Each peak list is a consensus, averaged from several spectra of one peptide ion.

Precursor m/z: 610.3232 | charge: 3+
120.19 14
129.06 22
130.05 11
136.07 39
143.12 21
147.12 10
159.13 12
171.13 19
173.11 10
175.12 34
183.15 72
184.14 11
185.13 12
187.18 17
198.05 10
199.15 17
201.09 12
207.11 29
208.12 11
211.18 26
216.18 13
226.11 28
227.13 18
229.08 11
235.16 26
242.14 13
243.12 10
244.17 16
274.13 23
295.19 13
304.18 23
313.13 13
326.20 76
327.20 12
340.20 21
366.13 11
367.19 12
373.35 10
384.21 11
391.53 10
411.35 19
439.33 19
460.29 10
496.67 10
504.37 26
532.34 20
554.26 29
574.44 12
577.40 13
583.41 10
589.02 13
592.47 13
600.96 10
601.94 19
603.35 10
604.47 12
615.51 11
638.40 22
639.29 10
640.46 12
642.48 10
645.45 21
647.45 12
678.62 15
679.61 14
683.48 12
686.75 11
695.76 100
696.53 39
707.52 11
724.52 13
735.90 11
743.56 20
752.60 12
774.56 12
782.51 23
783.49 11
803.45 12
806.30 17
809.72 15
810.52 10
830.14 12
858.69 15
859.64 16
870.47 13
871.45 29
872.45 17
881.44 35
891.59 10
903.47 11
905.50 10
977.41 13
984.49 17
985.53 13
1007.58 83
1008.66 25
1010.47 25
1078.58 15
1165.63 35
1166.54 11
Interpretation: PIDLPQSAPQHIEEVR [99%]
Molecular formula: C80H129N23O26
Theoretical neutral mass: 1827.9479 Da
Share of listed intensity explained: 35%
Cleavages seen: 12 of 15
Marked peaks: 175.12 y1, 274.13 y2, 532.34 y4, 645.45 y5, 782.51 y6, 1007.58 y8, 504.37 y8(2+), 1078.58 y9, 1165.63 y10, 583.41 y10(2+), 695.76 y12(2+), 752.60 y13(2+), 211.18 b2, 326.20 b3, 439.33 b4, 460.29 b9(2+), 183.15 a2, 647.45 y11(2+) or b6-17, 783.49 y6 M+1, 1008.66 y8 M+1, 1166.54 y10 M+1

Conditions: The sample was obtained from Zea mays. The spectra were recorded with HCD fragmentation. Low-resolution MS/MS; allow 0.5 m/z on fragment masses.